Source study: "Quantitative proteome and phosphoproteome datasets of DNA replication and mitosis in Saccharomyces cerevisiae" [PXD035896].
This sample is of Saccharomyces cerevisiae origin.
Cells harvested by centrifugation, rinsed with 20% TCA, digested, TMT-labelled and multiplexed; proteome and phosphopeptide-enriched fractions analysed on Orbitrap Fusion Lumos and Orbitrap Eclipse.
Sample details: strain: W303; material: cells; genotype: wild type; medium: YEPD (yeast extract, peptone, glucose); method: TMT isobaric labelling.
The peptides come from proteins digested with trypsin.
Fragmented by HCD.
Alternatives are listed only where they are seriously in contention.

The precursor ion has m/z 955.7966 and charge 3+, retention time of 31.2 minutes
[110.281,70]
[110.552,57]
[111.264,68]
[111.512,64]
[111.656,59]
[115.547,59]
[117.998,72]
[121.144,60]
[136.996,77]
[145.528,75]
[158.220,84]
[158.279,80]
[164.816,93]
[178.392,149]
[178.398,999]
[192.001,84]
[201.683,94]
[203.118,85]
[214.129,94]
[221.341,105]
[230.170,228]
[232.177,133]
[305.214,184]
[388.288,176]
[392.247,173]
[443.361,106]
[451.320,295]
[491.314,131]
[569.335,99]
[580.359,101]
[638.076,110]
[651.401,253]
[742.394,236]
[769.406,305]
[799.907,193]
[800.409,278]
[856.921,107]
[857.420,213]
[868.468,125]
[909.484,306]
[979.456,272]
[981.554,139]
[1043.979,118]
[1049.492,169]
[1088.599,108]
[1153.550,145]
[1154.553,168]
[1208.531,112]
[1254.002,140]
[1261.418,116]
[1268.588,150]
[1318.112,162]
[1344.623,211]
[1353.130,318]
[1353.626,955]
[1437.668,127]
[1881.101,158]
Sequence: (+304.21)-SVYDVLRTEDDDEDEEAEK(+304.21)
Confidence in the match: firm, 99%
Chemical formula: C108[13C]14H191N25[15N]4O49 | Precursor error: -0.6 ppm | Bonds covered: 12 of 18 | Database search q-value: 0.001 | Protein: Eukaryotic translation initiation factor 4B (TIF3, P34167) | Protein positions: 380-398 | Organism: Saccharomyces cerevisiae
Interpreted peaks: {"451.32": "y1", "580.36": "y2", "651.40": "y3", "909.48": "y5", "1153.55": "y7", "1268.59": "y8", "392.25": "b1", "491.31": "b2", "769.41": "b4", "868.47": "b5", "981.55": "b6", "569.34": "b7++", "856.92": "b12++", "305.21": "intact tag", "857.42": "b12++ 13C", "1154.55": "y7 13C"}